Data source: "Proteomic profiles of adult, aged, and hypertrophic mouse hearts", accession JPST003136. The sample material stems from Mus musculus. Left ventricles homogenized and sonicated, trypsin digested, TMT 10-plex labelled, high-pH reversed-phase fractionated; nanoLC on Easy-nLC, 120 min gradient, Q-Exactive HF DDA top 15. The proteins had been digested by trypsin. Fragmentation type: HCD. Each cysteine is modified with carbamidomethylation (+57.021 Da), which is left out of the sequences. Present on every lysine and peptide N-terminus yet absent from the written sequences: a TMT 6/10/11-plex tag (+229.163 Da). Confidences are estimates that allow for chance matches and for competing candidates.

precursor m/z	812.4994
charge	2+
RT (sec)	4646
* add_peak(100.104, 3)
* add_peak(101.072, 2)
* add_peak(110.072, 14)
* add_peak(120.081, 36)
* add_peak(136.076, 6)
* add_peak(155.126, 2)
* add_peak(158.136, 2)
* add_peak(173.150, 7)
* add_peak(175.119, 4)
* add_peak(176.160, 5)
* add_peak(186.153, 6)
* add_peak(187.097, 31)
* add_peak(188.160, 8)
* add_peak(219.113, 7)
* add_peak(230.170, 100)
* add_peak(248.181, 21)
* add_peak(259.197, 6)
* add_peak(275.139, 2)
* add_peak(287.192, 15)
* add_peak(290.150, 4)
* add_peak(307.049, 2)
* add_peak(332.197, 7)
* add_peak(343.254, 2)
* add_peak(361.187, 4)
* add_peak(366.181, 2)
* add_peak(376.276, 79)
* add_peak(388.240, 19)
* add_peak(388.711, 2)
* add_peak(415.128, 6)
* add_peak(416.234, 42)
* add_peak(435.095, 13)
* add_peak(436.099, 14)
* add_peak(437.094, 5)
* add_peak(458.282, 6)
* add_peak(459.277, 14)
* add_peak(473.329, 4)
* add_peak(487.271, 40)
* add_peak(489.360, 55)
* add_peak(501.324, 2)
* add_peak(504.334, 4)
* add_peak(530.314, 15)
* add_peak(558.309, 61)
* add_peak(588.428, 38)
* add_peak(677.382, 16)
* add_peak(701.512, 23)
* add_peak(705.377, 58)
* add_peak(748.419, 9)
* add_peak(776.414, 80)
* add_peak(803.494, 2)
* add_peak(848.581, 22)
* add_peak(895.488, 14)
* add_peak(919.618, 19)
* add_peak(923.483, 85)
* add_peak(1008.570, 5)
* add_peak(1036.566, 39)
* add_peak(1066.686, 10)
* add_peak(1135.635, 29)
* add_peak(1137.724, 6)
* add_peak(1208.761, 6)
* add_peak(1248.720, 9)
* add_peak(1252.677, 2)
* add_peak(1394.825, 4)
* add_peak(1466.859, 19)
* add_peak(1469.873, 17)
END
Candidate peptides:
#1 GEAAFAFIVLK, 99%
Mods: only the fixed ones | Calculated mass: 1622.9802 Da | Bonds covered: 10 of 10 | Protein match: Acetyl-coenzyme A synthetase 2-like, mitochondrial (Acss1, Q99NB1) | Protein positions: 582-592 | Species: Mus musculus | Observed mass: 1622.984 Da | Order not shown by the fragments: none
Assignments: 230.170 intact tag, 923.483 b(7), 776.414 b(6), 376.276 y(1), 558.309 b(4), 705.377 b(5), 489.360 y(2), 416.234 b(2), 487.271 b(3), 1036.566 b(8), 588.428 y(3), 120.081 immonium F, 1135.635 b(9), 701.512 y(4), 848.581 y(5), 919.618 y(6), 388.240 a(2), 677.382 a(5), 530.314 a(4), 287.192 b(1), 895.488 a(7), 459.277 a(3), 1066.686 y(7), 1248.720 b(10), 748.419 a(6), 219.113 int(AF), 332.197 int(AFI), 1137.724 y(8), 259.197 a(1), 1208.761 y(9), 1008.570 a(8), 361.187 int(AAFA), 290.150 int(AAF), 366.181 int(FAF), 803.494 precursor-H2O++